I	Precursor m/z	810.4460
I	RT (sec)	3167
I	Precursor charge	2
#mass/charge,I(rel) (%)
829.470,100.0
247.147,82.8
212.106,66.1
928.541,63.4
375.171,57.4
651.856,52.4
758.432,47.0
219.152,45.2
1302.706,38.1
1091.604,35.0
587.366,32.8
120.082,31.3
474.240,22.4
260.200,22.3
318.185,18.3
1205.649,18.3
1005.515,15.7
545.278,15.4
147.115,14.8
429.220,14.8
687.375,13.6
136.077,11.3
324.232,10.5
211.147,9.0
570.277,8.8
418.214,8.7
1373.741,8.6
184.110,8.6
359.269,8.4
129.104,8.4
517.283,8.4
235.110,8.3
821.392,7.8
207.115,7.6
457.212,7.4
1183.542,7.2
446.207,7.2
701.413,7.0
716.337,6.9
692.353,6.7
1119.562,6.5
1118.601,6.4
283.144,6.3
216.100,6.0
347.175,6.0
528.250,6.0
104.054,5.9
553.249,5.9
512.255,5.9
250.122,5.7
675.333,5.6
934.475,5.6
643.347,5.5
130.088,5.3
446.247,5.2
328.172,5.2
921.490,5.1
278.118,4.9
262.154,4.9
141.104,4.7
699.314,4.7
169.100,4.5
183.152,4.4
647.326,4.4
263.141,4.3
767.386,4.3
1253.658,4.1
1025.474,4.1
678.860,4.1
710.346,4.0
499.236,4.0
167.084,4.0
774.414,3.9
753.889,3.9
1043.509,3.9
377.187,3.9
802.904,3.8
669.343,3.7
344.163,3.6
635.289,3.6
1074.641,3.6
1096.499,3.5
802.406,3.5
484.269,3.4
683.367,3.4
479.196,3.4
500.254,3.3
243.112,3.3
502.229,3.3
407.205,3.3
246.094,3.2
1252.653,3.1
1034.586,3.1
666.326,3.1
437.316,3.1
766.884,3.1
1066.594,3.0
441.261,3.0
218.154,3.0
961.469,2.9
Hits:
- VFAPNYVAGNPMVLK: 0.99
PTMs: none
Molecular formula: C76H118N18O19S
Mass error: +14.4 ppm
Share of listed intensity explained: 75%
Bonds covered: 12 of 14
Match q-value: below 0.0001
Neutral mass: 1618.877 Da
Order taken from the database: V1-F2, P11-M12
Identified fragments: 147.115 (y(1)) | 260.200 (y(2)) | 359.269 (y(3)) | 587.366 (y(5)) | 701.413 (y(6)) | 758.432 (y(7)) | 829.470 (y(8)) | 928.541 (y(9)) | 1091.604 (y(10)) | 1205.649 (y(11)) | 1302.706 (y(12)) | 651.856 (y(12)²⁺) | 1373.741 (y(13)) | 687.375 (y(13)²⁺) | 247.147 (b(2)) | 318.185 (b(3)) | 692.353 (b(6)) | 129.104 (y(1)-H2O) | 130.088 (y(1)-NH3) | 643.347 (y(12)-NH3²⁺) | 678.860 (y(13)-NH3²⁺) | 512.255 (b(5)-NH3) | 219.152 (a(2)) | 141.104 (int. AP-CO) | 169.100 (int. AP) | 184.110 (int. PN-CO) | 212.106 (int. PN) | 243.112 (int. AGN) | 250.122 (int. NY-CO) | 263.141 (int. YV) | 278.118 (int. NY) | 283.144 (int. APN) | 328.172 (int. PMV) | 375.171 (int. PNY) | 377.187 (int. NYV) | 441.261 (int. PMVL) | 446.207 (int. APNY) | 474.240 (int. PNYV) | 545.278 (int. PNYVA) | 104.054 (imm(M)) | 120.082 (imm(F)) | 136.077 (imm(Y))

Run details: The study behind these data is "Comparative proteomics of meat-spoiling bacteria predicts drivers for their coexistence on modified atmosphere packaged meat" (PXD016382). The sample: material: bacterial cells; medium: meat simulation medium; time: exponential growth phase. The sample was digested using trypsin. How were the spectra acquired? On Q Exactive HF-X, using HCD.